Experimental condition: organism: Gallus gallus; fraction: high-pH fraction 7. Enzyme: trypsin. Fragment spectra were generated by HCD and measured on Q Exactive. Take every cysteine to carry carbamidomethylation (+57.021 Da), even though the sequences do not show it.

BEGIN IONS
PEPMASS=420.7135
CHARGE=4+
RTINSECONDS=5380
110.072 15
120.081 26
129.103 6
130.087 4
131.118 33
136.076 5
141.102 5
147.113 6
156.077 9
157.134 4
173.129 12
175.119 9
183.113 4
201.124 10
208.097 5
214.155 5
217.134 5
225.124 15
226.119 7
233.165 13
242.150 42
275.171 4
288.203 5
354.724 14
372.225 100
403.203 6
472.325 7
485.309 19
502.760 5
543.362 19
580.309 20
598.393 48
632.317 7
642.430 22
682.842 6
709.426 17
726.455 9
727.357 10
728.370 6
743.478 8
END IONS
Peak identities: 120.081 imm. F, 110.072 imm. H, 632.317 y11++, 682.842 y12++, 502.760 y8++, 141.102 a2
Proposed sequence: APFTSATHLDHVRPM (0.60)
Measured neutral mass: 1678.825 Da